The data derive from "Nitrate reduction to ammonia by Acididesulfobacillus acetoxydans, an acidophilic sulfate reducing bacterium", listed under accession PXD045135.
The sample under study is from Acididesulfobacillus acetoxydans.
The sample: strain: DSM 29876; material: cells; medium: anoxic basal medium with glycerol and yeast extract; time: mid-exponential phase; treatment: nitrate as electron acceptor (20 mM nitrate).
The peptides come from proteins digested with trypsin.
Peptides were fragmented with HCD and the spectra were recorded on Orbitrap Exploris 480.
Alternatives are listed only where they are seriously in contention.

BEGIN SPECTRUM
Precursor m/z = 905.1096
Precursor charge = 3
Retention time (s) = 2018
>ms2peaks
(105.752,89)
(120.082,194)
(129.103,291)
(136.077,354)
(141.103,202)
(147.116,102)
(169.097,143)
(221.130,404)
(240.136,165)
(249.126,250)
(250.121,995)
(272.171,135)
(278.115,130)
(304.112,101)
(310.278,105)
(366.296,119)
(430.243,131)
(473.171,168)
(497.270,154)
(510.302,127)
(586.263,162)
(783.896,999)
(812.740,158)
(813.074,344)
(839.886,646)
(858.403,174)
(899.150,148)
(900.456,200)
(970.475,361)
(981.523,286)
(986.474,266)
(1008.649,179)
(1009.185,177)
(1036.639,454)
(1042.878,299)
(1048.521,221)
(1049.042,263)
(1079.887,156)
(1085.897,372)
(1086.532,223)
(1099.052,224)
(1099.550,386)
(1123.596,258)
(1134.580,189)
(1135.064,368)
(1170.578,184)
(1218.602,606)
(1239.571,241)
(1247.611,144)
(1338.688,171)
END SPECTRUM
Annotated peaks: y2 272.171, y4 430.243, y8 858.403, y9 986.474, y10 1099.550, y16^2 970.475, y18^2 1048.521, y19^2 1099.052, y20^2 1134.580, y22^2 1218.602, y22^3 812.740, b2 278.115, a2 250.121, PAA internal 240.136, immonium F 120.082, immonium Y 136.077, y22^3 isotope 813.074
Leading candidate: NYPAATGVYSWKEFLQQGQDSAPR - 90%
PTMs: none | Chemical formula: C122H177N33O38 | Theoretical neutral mass: 2712.2932 Da | Intensity explained: 38% | Cleavages seen: 10 of 23 | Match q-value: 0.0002 | Protein: AMP-dependent synthetase/ligase (DEACI_1579, A0A8S0WP26) | Location: 196-219 | Order not shown by the fragments: N1-Y2, P3-A4, G7-V8, Y9-F14, Q17-D20, S21-A22, P23-R24